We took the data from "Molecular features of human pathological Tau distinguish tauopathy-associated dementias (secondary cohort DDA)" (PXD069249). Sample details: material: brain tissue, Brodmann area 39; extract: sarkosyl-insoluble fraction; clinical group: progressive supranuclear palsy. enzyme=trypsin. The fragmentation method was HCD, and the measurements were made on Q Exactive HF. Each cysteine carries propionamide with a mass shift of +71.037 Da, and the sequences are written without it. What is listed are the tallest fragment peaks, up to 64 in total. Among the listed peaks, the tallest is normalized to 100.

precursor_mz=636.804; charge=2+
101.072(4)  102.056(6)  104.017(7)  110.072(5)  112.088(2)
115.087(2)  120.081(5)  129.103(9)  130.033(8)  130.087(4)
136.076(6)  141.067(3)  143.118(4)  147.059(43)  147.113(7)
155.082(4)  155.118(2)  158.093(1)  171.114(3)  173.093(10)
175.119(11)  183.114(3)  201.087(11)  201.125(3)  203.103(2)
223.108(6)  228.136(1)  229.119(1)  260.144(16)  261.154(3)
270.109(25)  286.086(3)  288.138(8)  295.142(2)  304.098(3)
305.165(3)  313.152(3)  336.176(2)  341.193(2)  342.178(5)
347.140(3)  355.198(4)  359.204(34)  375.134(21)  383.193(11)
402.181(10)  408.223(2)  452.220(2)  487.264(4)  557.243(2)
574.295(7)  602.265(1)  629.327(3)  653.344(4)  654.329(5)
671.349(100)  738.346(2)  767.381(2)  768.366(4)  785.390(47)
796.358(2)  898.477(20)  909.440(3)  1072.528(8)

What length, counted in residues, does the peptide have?
A total of 11 residues.

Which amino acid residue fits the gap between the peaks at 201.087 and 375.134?
Difference 174.047, in line with cysteine (C) with propionamide (residue mass 174.046).

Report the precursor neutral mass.
Subtract 1.00728 from the m/z and multiply the result by 2: 1271.593 Da.

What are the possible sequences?
AECLNPSQPSR
Match confidence: almost certain, 99%

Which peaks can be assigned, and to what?
| m/z | ion |
|---|---|
| 671.349 | y6 |
| 785.390 | y7 |
| 359.204 | y3 |
| 375.134 | b3 |
| 898.477 | y8 |
| 260.144 | internal CL-28 |
| 201.087 | b2 |
| 175.119 | y1 |
| 402.181 | internal CLN |
| 173.093 | a2 |
| 288.138 | internal CL |
| 1072.528 | y9 |
| 574.295 | y5 |
| 102.056 | imm. E |
| 342.178 | y3-17 |
| 487.264 | y4 |
| 101.072 | imm. Q |
| 768.366 | y7-17 |
| 653.344 | y6-18 |
| 347.140 | a3 |
| 304.098 | internal EC |
| 286.086 | internal EC-18 |
| 313.152 | internal PSQ |
| 295.142 | internal PSQ-18 |
| 341.193 | y3-18 |
| 767.381 | y7-18 |
| 112.088 | imm. R-17 |
| 336.176 | y6^2 |
| 602.265 | b5 |
| 158.093 | y1-17 |
| 228.136 | internal LN |

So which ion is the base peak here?
The identity of the m/z 671.349 peak is y6: the last 6 residues (PSQPSR), charge 1+.